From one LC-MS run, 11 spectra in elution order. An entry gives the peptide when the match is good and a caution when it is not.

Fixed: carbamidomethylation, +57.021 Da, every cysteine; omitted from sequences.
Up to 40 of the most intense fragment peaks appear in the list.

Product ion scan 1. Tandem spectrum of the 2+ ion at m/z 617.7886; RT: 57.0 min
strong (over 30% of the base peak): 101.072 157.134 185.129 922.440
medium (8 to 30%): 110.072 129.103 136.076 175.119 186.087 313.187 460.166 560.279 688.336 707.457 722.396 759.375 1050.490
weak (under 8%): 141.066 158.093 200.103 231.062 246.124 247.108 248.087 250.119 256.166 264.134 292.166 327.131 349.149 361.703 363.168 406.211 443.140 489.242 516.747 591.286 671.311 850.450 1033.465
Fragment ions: 248.09 = y2 +ND, 460.17 = y4 +PD, 185.13 = b2 +AL, 256.17 = b3 +A, 231.06 = y2-NH3, 443.14 = y4-NH3, 157.13 = a2, 327.13 = NPD internal, 349.15 = ANY internal, 406.21 = NYK internal, 136.08 = imm(Y)
Ranked matches: {"ALANYKNPDND": "low, 60%", "other": "low, 40%"}

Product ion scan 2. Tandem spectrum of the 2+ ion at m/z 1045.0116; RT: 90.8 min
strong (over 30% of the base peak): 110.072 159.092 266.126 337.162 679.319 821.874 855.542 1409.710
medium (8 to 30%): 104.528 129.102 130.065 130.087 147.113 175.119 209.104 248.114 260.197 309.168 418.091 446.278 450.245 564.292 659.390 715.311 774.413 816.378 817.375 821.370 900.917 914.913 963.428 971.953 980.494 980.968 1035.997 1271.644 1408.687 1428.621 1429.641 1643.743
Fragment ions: 147.11 = y1 +K, 260.20 = y2 +L, 446.28 = y3 +W, 659.39 = y5 +VN, 774.41 = y6 +D, 1271.64 = y10, 1408.69 = y11 +H, 266.13 = b3 +GAH, 337.16 = b4 +A, 450.25 = b5 +L, 564.29 = b6 +N, 679.32 = b7 +D, 816.38 = b8 +H, 1428.62 = b13, 821.37 = b15²⁺ +VN, 129.10 = y1-H2O, 130.09 = y1-NH3, 248.11 = b3-H2O, 309.17 = a4, 209.10 = AH internal, 110.07 = imm(H), 159.09 = imm(W), 817.38 = b8 13C, 821.87 = b15²⁺ 13C
Ranked matches: {"GAHALNDHPERDDVNWLK as its M+2 isotope": "high, 99%"}
Theoretical neutral mass: 2085.9980 Da; Explained intensity: 68%; Source protein: Succinate dehydrogenase flavoprotein subunit (sdhA, A0A0H3M136); Protein positions: 542-559; Species: Bordetella bronchiseptica

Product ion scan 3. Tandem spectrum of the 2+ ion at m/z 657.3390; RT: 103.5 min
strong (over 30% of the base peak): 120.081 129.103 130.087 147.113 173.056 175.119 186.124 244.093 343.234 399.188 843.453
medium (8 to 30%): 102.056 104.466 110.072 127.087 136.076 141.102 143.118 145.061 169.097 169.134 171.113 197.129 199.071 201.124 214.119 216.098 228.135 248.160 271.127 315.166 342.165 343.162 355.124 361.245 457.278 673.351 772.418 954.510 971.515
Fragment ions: 147.11 = y1 +K, 343.23 = y3 +PV, 457.28 = y4 +N, 673.35 = y6 +SE, 772.42 = y7 +V, 843.45 = y8 +A, 971.52 = y9 +Q, 173.06 = b2 +N[+0.9840]G, 244.09 = b3 +A, 343.16 = b4 +V, 129.10 = y1-H2O, 130.09 = y1-NH3, 145.06 = a2, 216.10 = a3, 315.17 = a4, 143.12 = AV-CO internal, 169.13 = PV-CO internal, 171.11 = AV internal, 197.13 = PV internal, 228.14 = VQ internal, 102.06 = imm(E)
Ranked matches: {"N[+0.9840]GAVQAVSENPVK": "high, 98%"}
Theoretical neutral mass: 1312.6623 Da; Explained intensity: 60%; Source protein: Sugar-specific transcriptional regulator, TrmB family (L490_3376, A0ABR4RF84); Protein positions: 63-75; Species: Bordetella bronchiseptica

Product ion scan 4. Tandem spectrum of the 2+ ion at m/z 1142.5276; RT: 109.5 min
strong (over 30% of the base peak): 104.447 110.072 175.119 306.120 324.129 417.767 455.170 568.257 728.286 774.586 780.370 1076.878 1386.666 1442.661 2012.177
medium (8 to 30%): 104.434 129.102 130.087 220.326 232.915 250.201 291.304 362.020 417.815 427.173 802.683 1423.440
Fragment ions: 175.12 = y1 +R, 780.37 = y7, 1442.66 = y14, 324.13 = b3 +EGH, 455.17 = b4 +M, 568.26 = b5 +L, 728.29 = b6 +C, 306.12 = b3-H2O, 427.17 = a4, 110.07 = imm(H)
Ranked matches: {"EGHMLCLGPAAQHTGEFNSAR as its M+1 isotope": "fairly high, 90%"}
Theoretical neutral mass: 2282.0321 Da; Explained intensity: 51%; Source protein: Glycoside hydrolase, family 31 (L490_3987, A0ABR4RAW1); Protein positions: 589-609; Species: Bordetella bronchiseptica

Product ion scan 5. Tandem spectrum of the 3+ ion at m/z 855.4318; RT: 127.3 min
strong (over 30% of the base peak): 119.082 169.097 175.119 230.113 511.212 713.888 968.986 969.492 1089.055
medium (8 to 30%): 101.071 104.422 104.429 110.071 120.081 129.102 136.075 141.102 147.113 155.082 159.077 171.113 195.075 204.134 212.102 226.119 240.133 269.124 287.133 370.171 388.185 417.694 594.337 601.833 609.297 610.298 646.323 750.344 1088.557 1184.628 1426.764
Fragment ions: 175.12 = y1 +R, 594.34 = y6, 1426.76 = y13, 713.89 = y13²⁺, 968.99 = y19²⁺, 1088.56 = y22²⁺ +PAA, 230.11 = b2 +TQ, 287.13 = b3 +G, 388.19 = b4 +T, 1184.63 = y11-NH3, 212.10 = b2-H2O, 269.12 = b3-H2O, 370.17 = b4-H2O, 609.30 = b7-H2O, 141.10 = PA-CO internal, 155.08 = PG internal, 159.08 = GT internal, 169.10 = PA internal, 226.12 = PQ internal, 240.13 = PAA internal, 511.21 = PGGPSD internal, 101.07 = imm(Q), 610.30 = b7-H2O 13C, 969.49 = y19²⁺ 13C, 1089.06 = y22²⁺ 13C
Ranked matches: {"TQGTPAAPGGPSDPQPPAWRPAPGPR as its M+1 isotope": "fairly high, 90%"}
Theoretical neutral mass: 2562.2728 Da; Explained intensity: 74%; Source protein: Cytochrome c oxidase accessory protein CcoG (ccoG, A0ABR4R9L2); Protein positions: 2-27; Species: Bordetella bronchiseptica

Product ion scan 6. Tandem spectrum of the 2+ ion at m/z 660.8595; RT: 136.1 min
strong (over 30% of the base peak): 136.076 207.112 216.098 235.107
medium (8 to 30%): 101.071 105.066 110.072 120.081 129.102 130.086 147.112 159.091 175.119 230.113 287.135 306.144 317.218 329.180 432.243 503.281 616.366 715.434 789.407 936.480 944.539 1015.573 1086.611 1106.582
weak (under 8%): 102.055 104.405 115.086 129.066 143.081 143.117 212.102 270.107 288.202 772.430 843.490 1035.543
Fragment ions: 147.11 = y1 +K, 317.22 = y3 +GI, 432.24 = y4 +D, 503.28 = y5 +A, 616.37 = y6 +I, 715.43 = y7 +V, 843.49 = y8 +Q, 944.54 = y9 +T, 1015.57 = y10 +A, 1086.61 = y11 +A, 235.11 = b2 +AY, 306.14 = b3 +A, 129.10 = y1-H2O, 130.09 = y1-NH3, 207.11 = a2, 115.09 = AA-CO internal, 143.08 = AA internal, 212.10 = TQ-H2O internal, 230.11 = TQ internal, 329.18 = TQV internal, 101.07 = imm(Q), 136.08 = imm(Y)
Ranked matches: {"AYAATQVIADGIK": "high, 99%"}
Theoretical neutral mass: 1319.7085 Da; Explained intensity: 68%; Source protein: Leucine-, isoleucine-, valine-, threonine-, and alanine-binding protein (braC, A0ABR4RJI8); Protein positions: 309-321; Species: Bordetella bronchiseptica

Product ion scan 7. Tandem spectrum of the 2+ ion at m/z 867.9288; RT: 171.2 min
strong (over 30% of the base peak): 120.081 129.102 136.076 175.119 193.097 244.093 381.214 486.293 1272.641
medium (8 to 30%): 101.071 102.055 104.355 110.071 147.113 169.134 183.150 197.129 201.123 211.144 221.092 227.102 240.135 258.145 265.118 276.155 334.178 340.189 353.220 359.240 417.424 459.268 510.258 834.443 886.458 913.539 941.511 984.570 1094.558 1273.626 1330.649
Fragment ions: 147.11 = y1 +K, 276.16 = y2 +E, 486.29 = y4 +PL, 913.54 = y9, 984.57 = y10 +A, 244.09 = b3 +GDA, 129.10 = y1-H2O, 258.15 = y2-H2O, 340.19 = PLE internal, 102.06 = imm(E), 136.08 = imm(Y)
Ranked matches: {"GDAADGTYASLAGVPLEK": "fairly high, 90%"}
Theoretical neutral mass: 1733.8472 Da; Explained intensity: 38%; Source protein: Receptor family ligand-binding protein (L490_1822, A0ABR4RCL6); Protein positions: 297-314; Species: Bordetella bronchiseptica

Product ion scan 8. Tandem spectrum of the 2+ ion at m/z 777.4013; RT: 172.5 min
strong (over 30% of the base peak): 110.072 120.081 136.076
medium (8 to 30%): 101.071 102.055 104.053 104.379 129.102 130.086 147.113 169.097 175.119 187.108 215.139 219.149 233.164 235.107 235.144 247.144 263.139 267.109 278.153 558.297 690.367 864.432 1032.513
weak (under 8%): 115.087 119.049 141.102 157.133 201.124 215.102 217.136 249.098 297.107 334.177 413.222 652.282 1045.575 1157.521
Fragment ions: 147.11 = y1 +K, 278.15 = y2 +M, 690.37 = y6, 267.11 = b2 +[+27.9949]-HT, 652.28 = b5 +FHT, 864.43 = b7 +LV, 129.10 = y1-H2O, 130.09 = y1-NH3, 249.10 = b2-H2O, 413.22 = PAML internal, 104.05 = imm(M), 110.07 = imm(H), 120.08 = imm(F)
Ranked matches: {"[+27.9949]-HTFHTLVPAMLMK": "fairly high, 85%", "other": "very low, 15%"}
Theoretical neutral mass: 1552.7894 Da; Explained intensity: 41%; Source protein: Glutathione hydrolase proenzyme (ggt_1, A0ABR4RG73); Protein positions: 424-436; Species: Bordetella bronchiseptica

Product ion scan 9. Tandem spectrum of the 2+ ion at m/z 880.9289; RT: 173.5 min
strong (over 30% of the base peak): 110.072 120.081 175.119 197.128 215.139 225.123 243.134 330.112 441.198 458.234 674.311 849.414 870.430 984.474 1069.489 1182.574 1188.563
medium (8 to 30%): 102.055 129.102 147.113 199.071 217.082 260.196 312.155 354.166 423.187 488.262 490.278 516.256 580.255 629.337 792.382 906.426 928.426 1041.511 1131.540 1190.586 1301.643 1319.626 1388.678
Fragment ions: 175.12 = y1 +R, 458.23 = y4 +GPE, 674.31 = y6 +SE, 870.43 = y8 +PV, 984.47 = y9 +N, 1131.54 = y10 +F, 1188.56 = y11 +G, 1301.64 = y12 +L, 1388.68 = y13 +S, 243.13 = b2 +EL, 225.12 = b2-H2O, 354.17 = b3-H2O, 441.20 = b4-H2O, 102.06 = a1, 215.14 = a2, 197.13 = PV internal, 199.07 = ES-H2O internal, 217.08 = ES internal, 120.08 = imm(F)
Ranked matches: {"ELESLGFNPVSEGPER as its M+1 isotope": "high, 99%"}
Theoretical neutral mass: 1758.8424 Da; Explained intensity: 57%; Source protein: Tripartite tricarboxylate transporter family receptor (L490_4107, A0ABR4RJN9); Protein positions: 287-302; Species: Bordetella bronchiseptica

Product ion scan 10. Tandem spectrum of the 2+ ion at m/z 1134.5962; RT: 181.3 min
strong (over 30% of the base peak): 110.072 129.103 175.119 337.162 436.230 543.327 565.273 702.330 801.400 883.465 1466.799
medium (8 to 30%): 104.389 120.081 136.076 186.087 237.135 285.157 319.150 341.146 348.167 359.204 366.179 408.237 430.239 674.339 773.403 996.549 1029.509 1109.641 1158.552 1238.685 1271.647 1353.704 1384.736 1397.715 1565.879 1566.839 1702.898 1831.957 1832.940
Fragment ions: 175.12 = y1 +R, 359.20 = y3 +PS, 430.24 = y4 +A, 543.33 = y5 +I, 883.47 = y9, 996.55 = y10 +L, 1109.64 = y11 +L, 1238.69 = y12 +E, 1353.70 = y13 +D, 1466.80 = y14 +L, 1565.88 = y15 +V, 1702.90 = y16 +H, 1831.96 = y17 +E, 337.16 = b3 +AQH, 436.23 = b4 +V, 565.27 = b5 +E, 702.33 = b6 +H, 801.40 = b7 +V, 1029.51 = b9 +LD, 1158.55 = b10 +E, 1271.65 = b11 +L, 1384.74 = b12 +L, 319.15 = b3-H2O, 408.24 = a4, 674.34 = a6, 773.40 = a7, 237.14 = HV internal, 341.15 = PGAD internal, 348.17 = HVE-H2O internal, 366.18 = HVE internal, 110.07 = imm(H)
Ranked matches: {"AQHVEHVLDELLPGADIAPSR as its M+1 isotope": "high, 99%"}
Theoretical neutral mass: 2266.1706 Da; Explained intensity: 84%; Source protein: Probable geranyltranstransferase (BB1911, A0A0H3LU29); Protein positions: 16-36; Species: Bordetella bronchiseptica

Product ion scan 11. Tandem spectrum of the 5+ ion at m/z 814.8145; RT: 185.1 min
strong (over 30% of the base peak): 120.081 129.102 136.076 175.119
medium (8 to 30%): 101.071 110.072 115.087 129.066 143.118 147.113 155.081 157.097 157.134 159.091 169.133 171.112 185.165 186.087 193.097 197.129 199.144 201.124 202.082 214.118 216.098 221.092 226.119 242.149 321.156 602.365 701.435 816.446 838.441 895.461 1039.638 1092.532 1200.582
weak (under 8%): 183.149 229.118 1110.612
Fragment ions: 175.12 = y1 +R, 602.37 = y5, 701.44 = y6 +V, 1039.64 = y9 +PQL, 838.44 = y15²⁺, 895.46 = y16²⁺ +N, 1092.53 = y20²⁺, 129.07 = b2 +GA, 186.09 = b3 +G, 101.07 = a2, 143.12 = IG-CO internal, 169.13 = PV-CO internal, 171.11 = IG internal, 193.10 = GY-CO internal, 197.13 = PV internal, 201.12 = VE-CO internal, 214.12 = VN internal, 216.10 = NT internal, 221.09 = GY internal, 226.12 = PQ internal, 229.12 = VE internal, 242.15 = QL internal, 110.07 = imm(H), 136.08 = imm(Y)
Ranked matches: {"GAGYTDDALARPVIGIVNTGSSYNPCHGNAPQLVEAVKR as its M+2 isotope": "low, 55%", "GAGYTDDALARPVIGIVN[+0.9840]TGSSYNPCHGNAPQLVEAVKR as its M+1 isotope": "very low, 5%", "other": "low, 40%"}

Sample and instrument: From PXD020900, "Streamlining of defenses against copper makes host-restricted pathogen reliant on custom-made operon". organism=Bordetella bronchiseptica. Proteins were proteolysed with trypsin. The experiment used Q Exactive as its mass spectrometer.